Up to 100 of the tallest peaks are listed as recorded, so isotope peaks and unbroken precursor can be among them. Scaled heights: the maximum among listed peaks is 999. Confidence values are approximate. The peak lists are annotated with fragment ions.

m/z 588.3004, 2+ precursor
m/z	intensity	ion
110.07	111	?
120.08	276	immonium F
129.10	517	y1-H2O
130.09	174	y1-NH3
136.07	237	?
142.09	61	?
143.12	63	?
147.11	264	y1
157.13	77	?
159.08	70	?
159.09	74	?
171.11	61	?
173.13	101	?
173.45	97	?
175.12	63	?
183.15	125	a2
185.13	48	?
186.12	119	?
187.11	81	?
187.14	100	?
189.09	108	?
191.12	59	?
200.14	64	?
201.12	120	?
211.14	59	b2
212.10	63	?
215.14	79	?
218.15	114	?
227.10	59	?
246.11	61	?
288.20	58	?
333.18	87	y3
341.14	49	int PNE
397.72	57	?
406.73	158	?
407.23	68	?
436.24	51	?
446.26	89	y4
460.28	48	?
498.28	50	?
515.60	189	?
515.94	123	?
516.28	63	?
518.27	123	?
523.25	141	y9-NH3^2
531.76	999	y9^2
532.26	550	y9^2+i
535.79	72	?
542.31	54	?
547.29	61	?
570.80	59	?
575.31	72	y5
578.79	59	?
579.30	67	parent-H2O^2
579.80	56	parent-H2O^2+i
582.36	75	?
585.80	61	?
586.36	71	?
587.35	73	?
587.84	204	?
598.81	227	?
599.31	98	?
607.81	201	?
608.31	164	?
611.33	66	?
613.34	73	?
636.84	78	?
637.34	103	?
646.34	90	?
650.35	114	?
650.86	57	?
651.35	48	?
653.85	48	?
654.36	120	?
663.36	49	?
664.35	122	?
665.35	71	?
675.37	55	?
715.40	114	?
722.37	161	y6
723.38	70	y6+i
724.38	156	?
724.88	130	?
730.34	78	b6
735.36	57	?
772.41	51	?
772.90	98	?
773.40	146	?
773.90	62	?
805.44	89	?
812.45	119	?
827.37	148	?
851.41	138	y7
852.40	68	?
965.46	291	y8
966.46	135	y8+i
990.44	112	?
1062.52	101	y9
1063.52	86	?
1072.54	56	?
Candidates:
1) LPNEFELGEK (confidence 0.99)
Modifications: none
Theoretical neutral mass: 1174.5870 Da
Precursor mass error: -0.6 ppm
Explained intensity: 39%
Bond coverage: 8 of 9
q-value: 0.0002
Observed mass: 1174.586 Da

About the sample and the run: Sample conditions: material: cell lysate; treatment: vehicle (DMSO); time: 4 h. enzyme=trypsin. Acquisition instrument: Orbitrap Fusion.